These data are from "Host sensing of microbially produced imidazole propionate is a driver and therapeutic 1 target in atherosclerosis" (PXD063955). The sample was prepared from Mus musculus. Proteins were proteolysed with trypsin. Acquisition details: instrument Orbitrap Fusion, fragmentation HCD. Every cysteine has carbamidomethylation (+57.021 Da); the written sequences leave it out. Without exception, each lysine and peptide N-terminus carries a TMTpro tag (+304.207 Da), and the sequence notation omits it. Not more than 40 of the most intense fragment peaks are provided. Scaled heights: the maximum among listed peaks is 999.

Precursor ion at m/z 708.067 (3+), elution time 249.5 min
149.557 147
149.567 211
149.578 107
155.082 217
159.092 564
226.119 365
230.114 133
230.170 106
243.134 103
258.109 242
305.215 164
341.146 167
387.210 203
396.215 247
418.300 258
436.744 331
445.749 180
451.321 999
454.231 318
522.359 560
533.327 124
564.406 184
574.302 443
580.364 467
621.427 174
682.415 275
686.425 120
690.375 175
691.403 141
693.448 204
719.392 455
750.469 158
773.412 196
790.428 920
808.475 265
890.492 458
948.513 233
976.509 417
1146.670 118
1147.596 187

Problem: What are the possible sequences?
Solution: LDGEAWPGALDIEK
Probability correct: 0.90
Runners-up: -

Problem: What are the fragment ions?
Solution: 155.082: internal-PG | 159.092: immonium W | 226.119: internal-PGA | 243.134: internal-IE | 258.109: internal-GEA | 305.215: tag ion | 418.300: b1 | 451.321: y1 | 454.231: internal-PGALD | 533.327: b2 | 580.364: y2 | 693.448: y3 | 719.392: b4 | 790.428: b5 | 808.475: y4 | 948.513: a6 | 976.509: b6 | 1146.670: y8
Likely also present: QGAETVQELLEVAK (3+, m/z 708.41): 522.359: y2 | 621.427: y3 | 690.375: b4 | 750.469: y4 | 890.492: b6 | 1147.596: b8